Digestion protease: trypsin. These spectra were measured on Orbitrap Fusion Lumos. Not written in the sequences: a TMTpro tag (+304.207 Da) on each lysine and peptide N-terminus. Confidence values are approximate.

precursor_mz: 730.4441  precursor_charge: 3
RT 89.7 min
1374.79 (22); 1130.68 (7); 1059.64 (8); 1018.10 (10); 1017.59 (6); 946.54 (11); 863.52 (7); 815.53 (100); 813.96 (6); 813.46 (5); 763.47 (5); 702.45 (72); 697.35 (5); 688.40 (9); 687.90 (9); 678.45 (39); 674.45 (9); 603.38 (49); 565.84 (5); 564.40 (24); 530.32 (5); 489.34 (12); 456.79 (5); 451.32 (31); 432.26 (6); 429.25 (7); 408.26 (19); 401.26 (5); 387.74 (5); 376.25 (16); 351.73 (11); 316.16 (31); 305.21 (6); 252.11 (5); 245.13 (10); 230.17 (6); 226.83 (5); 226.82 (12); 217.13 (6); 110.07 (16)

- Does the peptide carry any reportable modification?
  No, there is none to report.

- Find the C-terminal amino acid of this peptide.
  Lysine, i.e. K.

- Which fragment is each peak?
  451.32 → y1
564.40 → y2
678.45 → y3
408.26 → y4++
946.54 → y5
687.90 → y9++
376.25 → b1
489.34 → b2
603.38 → b3
702.45 → b4
815.53 → b5
1130.68 → b8
813.46 → b12++
674.45 → a4
217.13 → int(PF-CO)
245.13 → int(PF)
252.11 → int(HN)
316.16 → int(PFA)
429.25 → int(IPFA)
697.35 → int(PFALMH)
110.07 → H immonium
305.21 → intact tag
688.40 → y9++ 13C
813.96 → b12++ 13C

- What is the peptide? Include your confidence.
  1. AINVIPFALMHNLK: high, 99%

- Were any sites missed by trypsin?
  Count: 0.

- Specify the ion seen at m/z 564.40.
  The peak at m/z 564.40 comes from y2, that is, the last 2 residues (LK), charge 1+.